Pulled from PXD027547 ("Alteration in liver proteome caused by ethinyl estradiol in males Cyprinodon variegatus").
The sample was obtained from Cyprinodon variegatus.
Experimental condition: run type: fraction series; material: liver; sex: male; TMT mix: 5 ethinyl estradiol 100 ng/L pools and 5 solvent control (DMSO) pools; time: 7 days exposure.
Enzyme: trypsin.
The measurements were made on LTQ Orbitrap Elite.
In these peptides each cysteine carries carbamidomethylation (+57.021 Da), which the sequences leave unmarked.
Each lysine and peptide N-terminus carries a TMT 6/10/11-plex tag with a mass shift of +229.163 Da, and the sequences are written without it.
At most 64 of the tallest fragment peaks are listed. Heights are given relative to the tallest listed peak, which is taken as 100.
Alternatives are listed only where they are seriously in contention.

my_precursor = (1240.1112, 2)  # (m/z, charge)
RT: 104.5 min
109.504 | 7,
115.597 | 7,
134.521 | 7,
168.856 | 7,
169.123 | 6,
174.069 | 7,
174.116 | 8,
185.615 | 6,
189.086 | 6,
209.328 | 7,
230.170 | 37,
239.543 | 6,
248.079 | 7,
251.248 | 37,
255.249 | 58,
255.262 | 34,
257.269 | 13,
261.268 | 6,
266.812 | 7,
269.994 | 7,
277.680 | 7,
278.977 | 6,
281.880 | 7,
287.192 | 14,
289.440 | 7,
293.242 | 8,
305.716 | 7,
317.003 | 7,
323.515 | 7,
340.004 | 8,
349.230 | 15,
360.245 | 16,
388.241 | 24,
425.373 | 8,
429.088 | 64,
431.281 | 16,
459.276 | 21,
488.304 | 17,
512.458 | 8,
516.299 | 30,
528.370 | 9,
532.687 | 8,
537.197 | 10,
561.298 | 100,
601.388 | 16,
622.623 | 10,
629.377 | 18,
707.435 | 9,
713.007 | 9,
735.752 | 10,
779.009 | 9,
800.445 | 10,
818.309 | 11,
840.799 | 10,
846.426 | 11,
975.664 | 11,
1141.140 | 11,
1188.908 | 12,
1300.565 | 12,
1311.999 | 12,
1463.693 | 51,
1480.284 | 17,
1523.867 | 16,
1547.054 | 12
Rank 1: GTAGLNGTDGETTTQGLDGLSER, fairly confident, 90%
PTMs: only the fixed ones
Calculated mass: 2478.2037 Da
Precursor mass error: +1.7 ppm
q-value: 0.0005
Precursor neutral mass: 2478.208 Da
Order not fixed by the main ion series: N6-G7, T8-D9, G10-Q15, G16-D18, G19-R23
Ions assigned: y5 (561.30), y14 (1463.69), cleaved tag (230.17), b4 (516.30), b2 (388.24), b3 (459.28), b5 (629.38), a4 (488.30), a5 (601.39), a2 (360.25), a3 (431.28), b1 (287.19), y8 (846.43), b7 (800.45)